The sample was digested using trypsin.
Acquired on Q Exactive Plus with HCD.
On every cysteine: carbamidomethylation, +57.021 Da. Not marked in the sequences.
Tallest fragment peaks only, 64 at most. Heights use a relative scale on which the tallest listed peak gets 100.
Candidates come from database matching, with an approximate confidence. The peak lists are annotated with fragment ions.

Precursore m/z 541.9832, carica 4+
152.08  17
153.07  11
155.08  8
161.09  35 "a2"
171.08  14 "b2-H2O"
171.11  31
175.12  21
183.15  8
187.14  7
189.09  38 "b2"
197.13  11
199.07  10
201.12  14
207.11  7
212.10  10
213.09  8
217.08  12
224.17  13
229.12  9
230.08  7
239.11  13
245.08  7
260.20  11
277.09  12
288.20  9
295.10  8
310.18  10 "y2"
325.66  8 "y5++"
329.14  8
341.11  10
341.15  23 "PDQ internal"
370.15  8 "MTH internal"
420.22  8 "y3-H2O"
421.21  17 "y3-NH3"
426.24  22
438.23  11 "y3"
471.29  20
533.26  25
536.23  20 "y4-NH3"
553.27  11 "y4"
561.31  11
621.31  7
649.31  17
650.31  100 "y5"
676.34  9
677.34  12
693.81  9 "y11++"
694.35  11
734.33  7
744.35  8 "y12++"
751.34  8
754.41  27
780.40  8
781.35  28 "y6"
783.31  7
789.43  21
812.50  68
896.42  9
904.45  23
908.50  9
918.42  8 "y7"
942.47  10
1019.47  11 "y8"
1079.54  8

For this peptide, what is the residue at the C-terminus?
K, lysine.

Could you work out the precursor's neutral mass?
First m/z − 1.00728, then × 4: 2163.904 Da.

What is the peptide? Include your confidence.
TSEDNMTHMVTHMPDQYK
Conf.: high, 99%